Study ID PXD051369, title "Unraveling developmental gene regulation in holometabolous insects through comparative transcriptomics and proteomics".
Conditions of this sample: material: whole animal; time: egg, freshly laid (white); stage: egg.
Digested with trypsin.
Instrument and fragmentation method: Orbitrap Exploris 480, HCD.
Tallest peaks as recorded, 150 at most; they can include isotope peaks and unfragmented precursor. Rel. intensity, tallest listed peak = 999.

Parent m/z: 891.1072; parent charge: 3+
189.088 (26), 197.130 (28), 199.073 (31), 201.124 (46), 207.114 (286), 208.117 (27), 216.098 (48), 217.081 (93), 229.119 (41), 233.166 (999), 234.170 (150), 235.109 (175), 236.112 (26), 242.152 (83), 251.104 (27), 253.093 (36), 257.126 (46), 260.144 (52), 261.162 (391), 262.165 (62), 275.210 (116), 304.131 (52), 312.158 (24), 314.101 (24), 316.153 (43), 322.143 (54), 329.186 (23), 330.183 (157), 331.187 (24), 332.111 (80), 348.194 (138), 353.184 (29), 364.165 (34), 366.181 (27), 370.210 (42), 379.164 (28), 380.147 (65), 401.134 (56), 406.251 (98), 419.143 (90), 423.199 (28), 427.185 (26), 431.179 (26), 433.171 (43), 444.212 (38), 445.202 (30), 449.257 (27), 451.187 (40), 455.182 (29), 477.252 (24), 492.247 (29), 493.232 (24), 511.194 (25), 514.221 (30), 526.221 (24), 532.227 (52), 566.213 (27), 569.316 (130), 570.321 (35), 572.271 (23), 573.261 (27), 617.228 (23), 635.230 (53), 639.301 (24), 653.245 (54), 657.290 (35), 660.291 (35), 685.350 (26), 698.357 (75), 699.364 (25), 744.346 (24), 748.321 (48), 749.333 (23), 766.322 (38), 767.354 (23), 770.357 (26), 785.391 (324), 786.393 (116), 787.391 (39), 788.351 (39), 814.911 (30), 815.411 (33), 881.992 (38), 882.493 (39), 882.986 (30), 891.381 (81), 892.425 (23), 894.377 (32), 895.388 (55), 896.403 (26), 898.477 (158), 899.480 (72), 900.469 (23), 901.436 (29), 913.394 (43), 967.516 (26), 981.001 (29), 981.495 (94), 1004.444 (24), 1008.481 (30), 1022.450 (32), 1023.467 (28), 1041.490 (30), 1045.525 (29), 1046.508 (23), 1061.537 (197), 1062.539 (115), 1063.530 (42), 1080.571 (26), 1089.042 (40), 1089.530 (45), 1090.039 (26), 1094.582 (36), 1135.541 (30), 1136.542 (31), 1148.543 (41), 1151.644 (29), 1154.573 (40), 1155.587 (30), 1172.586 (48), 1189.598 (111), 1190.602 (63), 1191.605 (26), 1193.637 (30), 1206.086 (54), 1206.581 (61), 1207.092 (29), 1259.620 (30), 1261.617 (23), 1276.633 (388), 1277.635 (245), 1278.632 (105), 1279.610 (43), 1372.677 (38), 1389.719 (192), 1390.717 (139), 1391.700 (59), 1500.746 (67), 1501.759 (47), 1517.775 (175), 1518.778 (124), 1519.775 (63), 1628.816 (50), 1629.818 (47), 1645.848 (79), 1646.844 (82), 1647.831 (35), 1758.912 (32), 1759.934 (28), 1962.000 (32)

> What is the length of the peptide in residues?
A total of 22 residues.

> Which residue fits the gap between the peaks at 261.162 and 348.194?
Gap of 87.032 observed, consistent with residue mass 87.032 for serine (S).

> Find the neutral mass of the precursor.
2670.300 Da, i.e. (m/z − 1.00728) × 3.

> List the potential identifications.
LFSFSESDLQQLSQYISEYMKK
How sure: 99%

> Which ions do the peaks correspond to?
y2 = 275.21, y3 = 406.25, y4 = 569.32, y5 = 698.36, y6 = 785.39, y7 = 898.48, y8 = 1061.54, y9 = 1189.60, y10 = 1276.63, y11 = 1389.72, y12 = 1517.78, y13 = 1645.85, y14 = 1758.91, y16++ = 981.00, y17++ = 1045.53, y18++ = 1089.04, y20++ = 1206.09, y21++ = 1279.61, b2 = 261.16, b3 = 348.19, b8 = 913.39, y9-NH3 = 1172.59, y12-NH3 = 1500.75, y13-NH3 = 1628.82, y13-NH3++ = 814.91, b3-H2O = 330.18, b4-H2O = 477.25, b8-H2O = 895.39, b9-H2O = 1008.48, b10-H2O = 1136.54, a2 = 233.17, LS internal = 201.12, FS-CO internal = 207.11, SQ internal = 216.10, DL internal = 229.12, FS internal = 235.11, LQ internal = 242.15, QQ internal = 257.13, MK internal = 260.14, SFS-H2O internal = 304.13, ESD-H2O internal = 314.10, SDL internal = 316.15, SFS internal = 322.14, QLS internal = 329.19, ESD internal = 332.11, LQQ internal = 370.21, SQY internal = 379.16, SEY internal = 380.15, SESD internal = 419.14, SDLQ internal = 444.21, SFSE internal = 451.19, LSQY internal = 492.25, YISE internal = 493.23, FS-CO internal isotope = 208.12, a2 isotope = 234.17, FS internal isotope = 236.11, b2 isotope = 262.17, b3-H2O isotope = 331.19, y4 isotope = 570.32, y5 isotope = 699.36, y6 isotope = 786.39, y6 2nd isotope = 787.39, y13-NH3++ isotope = 815.41, y7 isotope = 899.48, y8 isotope = 1062.54, y9 isotope = 1190.60, y9 2nd isotope = 1191.61, y20++ isotope = 1206.58, y20++ 2nd isotope = 1207.09, y10 isotope = 1277.64, y10 2nd isotope = 1278.63, y11 isotope = 1390.72, y12-NH3 isotope = 1501.76, y12 isotope = 1518.78, y12 2nd isotope = 1519.78, y13-NH3 isotope = 1629.82, y13 isotope = 1646.84

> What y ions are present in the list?
y2, y3, y4, y5, y6, y7, y8, y9, y10, y11, y12, y13, y14, y16, y17, y18, y20 and y21.

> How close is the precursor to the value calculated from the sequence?
The calculated value is m/z 891.1035, and the resulting error is +4.1 ppm.